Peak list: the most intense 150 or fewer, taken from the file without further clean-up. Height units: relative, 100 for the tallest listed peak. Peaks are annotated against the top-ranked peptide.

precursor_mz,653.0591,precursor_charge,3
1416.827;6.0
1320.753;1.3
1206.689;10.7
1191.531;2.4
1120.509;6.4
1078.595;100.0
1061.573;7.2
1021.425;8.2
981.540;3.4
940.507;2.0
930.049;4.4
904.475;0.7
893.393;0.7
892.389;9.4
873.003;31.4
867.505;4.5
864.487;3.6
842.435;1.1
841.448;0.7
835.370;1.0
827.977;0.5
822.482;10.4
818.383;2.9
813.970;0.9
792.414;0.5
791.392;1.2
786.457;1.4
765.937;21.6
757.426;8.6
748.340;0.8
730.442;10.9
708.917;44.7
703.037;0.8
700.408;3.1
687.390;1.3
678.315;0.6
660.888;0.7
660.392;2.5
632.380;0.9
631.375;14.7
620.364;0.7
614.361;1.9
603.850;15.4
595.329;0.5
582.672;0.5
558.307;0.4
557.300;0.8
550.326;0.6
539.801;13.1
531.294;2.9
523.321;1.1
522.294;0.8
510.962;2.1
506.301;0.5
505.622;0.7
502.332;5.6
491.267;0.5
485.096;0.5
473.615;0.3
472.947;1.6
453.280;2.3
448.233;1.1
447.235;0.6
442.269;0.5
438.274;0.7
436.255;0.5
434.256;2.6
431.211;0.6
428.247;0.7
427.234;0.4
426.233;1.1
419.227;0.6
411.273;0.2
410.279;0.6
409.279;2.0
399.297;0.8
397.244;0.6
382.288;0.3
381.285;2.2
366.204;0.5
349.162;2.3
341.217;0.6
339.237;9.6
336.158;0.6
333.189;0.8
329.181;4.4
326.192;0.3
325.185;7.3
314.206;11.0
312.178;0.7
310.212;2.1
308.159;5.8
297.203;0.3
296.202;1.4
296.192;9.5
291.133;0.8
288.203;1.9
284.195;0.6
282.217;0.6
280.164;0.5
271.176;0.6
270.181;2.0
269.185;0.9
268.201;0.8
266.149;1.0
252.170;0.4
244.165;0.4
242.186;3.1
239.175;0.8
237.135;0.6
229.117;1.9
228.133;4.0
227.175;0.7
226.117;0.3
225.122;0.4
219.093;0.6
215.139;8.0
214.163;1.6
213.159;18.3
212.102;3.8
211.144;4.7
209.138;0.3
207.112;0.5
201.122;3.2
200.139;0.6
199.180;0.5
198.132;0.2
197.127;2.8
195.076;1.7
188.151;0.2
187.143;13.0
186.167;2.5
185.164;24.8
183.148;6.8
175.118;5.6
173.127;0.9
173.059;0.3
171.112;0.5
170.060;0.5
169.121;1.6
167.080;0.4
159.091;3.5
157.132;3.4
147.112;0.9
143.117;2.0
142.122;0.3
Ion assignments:
175.118  y1
183.148  int(PL-CO)
185.164  a2
186.167  a2 isotope
187.143  int(LT-CO)
197.127  int(LT-H2O)
198.132  int(LT-H2O) isotope
199.180  int(LL-CO)
200.139  int(LN-CO)
201.122  int(VE-CO)
209.138  int(HV-CO)
211.144  int(PL)
212.102  int(NP)
213.159  b2
214.163  b2 isotope
215.139  int(LT)
227.175  int(LL)
228.133  int(LN)
229.117  int(VE)
237.135  int(HV)
242.186  int(LK)
271.176  y2-NH3
288.203  y2
296.192  b3-H2O
314.206  b3
325.185  int(LNP)
329.181  int(TLN)
339.237  int(PLK)
349.162  int(PNH)
409.279  b4-H2O
410.279  b4-H2O isotope
426.233  int(TLNP)
427.234  int(TLNP) isotope
434.256  y7^2
453.280  int(NPLK)
502.332  y4
523.321  b5-H2O
539.801  y9^2
595.329  y10-NH3^2
603.850  y10^2
614.361  b11^2
631.375  y5
632.380  y5 isotope
660.392  y11^2
660.888  y11^2 isotope
678.315  int(PNHVET)
687.390  int(PLKPNH)
700.408  y12-NH3^2
708.917  y12^2
730.442  y6
757.426  y13-NH3^2
765.937  y13^2
813.970  y14-NH3^2
822.482  y14^2
864.487  y15-NH3^2
867.505  y7
873.003  y15^2
981.540  y8
1061.573  y9-NH3
1078.595  y9
1206.689  y10
1416.827  y12
Ranking:
1) VLTLNPLKPNHVETLLR (0.99)
PTMs: none | Elemental formula: C89H153N25O24 | Theoretical neutral mass: 1956.1520 Da | Matched intensity: 82% | Bonds covered: 14 of 16 | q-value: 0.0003

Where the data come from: Origin (species): Arabidopsis thaliana. For digestion, trypsin was used.